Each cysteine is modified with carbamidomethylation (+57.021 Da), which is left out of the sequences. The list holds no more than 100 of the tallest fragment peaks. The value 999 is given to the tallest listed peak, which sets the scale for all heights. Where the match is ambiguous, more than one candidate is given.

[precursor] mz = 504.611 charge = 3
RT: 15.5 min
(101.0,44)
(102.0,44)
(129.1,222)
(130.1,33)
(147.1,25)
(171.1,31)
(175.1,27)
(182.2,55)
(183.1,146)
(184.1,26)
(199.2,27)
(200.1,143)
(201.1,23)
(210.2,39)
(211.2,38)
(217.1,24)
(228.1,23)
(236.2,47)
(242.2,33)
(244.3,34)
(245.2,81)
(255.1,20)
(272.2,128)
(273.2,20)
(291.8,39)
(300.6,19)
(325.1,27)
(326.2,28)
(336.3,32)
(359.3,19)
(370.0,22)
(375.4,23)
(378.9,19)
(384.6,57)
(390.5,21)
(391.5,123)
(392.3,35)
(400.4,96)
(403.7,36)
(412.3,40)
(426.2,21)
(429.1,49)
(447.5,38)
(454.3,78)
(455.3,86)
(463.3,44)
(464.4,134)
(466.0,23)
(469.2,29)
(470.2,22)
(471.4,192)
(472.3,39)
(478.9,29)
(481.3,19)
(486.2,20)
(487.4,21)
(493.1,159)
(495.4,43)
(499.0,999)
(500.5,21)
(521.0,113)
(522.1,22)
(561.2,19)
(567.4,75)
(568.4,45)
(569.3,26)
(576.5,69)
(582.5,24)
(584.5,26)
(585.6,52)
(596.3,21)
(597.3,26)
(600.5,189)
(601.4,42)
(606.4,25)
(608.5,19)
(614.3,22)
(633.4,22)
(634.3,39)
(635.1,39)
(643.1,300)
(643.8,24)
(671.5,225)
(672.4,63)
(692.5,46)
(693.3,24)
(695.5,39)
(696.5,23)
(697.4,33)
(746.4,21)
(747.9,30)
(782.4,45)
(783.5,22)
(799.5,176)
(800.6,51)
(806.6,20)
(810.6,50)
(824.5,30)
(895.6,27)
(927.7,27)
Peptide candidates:
1) QVDELKQAEAKPR (99%)
Modifications: none | Theoretical neutral mass: 1510.8104 Da | Explained intensity: 51% | Cleavages seen: 10 of 12 | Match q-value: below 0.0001 | Species: Toxoplasma gondii | Neutral mass: 1510.811 Da | Residues the ladder does not order: D3-E4, P12-R13
Annotation: 499.0 (parent-H2O^3+) | 643.1 (y11^2+) | 671.5 (y6) | 471.4 (y4) | 600.5 (y5) | 799.5 (y7) | 464.4 (y8^2+) | 272.2 (y2) | 391.5 (y7-H2O^2+) | 521.0 (y9^2+) | 400.4 (y3) | 455.3 (b4-NH3) | 567.4 (b5-H2O) | 672.4 (y6 M+1) | 800.6 (y7 M+1) | 692.5 (y12^2+) | 601.4 (y5 M+1) | 336.3 (y6^2+) | 326.2 (b3-NH3) | 927.7 (y8) | 582.5 (y5-H2O)

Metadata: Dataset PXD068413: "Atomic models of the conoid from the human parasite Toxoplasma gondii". Derived from Toxoplasma gondii. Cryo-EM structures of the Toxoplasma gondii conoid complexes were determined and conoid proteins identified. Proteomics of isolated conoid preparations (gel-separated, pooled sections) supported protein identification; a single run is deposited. The digestion used trypsin. The instrument in this experiment was Orbitrap Eclipse. Fragments were measured at unit resolution, so match them within 0.5 m/z.